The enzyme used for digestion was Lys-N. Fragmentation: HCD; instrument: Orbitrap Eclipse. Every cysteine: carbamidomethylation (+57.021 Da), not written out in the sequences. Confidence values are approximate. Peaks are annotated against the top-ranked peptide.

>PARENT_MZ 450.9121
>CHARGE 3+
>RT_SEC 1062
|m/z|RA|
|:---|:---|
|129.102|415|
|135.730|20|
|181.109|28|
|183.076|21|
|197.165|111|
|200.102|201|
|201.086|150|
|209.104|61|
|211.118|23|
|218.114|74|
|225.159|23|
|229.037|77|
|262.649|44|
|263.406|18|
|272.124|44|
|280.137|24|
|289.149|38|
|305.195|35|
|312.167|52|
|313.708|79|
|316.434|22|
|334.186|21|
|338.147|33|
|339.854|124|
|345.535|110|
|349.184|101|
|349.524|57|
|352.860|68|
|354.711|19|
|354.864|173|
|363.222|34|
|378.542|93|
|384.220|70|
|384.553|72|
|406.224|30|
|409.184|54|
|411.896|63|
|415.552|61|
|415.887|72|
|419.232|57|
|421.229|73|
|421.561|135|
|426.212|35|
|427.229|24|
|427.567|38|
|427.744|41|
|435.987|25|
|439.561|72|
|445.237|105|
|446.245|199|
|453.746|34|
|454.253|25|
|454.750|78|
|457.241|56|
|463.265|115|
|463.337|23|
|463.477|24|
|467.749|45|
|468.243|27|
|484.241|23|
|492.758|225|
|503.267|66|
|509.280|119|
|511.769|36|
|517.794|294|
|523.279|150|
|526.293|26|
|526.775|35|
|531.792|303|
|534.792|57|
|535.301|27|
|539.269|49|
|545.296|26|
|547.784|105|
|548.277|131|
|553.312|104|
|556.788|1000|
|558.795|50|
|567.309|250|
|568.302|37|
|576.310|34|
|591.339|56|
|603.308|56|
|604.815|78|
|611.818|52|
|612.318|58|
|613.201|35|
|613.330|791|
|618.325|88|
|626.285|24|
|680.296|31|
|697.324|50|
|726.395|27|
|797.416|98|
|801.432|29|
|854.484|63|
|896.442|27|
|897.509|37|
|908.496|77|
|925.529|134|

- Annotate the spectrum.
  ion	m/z
y2	218.11
y3	289.15
y4	426.21
y6	626.29
y7	697.32
y10^2	547.78
y11^2	611.82
b6^2	363.22
b7	854.48
b7^2	427.74
b8	925.53
b8^2	463.27
b9^2	531.79
b10^2	567.31
y2-H2O	200.10
y2-NH3	201.09
y3-NH3	272.12
y4-NH3	409.18
y7-NH3	680.30
y10-NH3^2	539.27
y11-NH3^2	603.31
b4-NH3^2	262.65
b6-NH3^2	354.71
b7-NH3^2	419.23
b8-NH3	908.50
b8-H2O^2	454.25
b8-NH3^2	454.75
b9-NH3^2	523.28
b10-NH3^2	558.80
p-NH3^3	445.24
AHA internal	280.14
EAH internal	338.15
y11^2 13C	612.32

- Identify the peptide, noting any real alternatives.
  1. KQRQLAEAHAQA	99%

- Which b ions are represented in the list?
  b6, b7, b8, b9 and b10.

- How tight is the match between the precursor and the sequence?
  Error -1.4 ppm vs. calculated m/z 450.9127.

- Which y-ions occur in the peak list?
  y2, y3, y4, y6, y7, y10 and y11.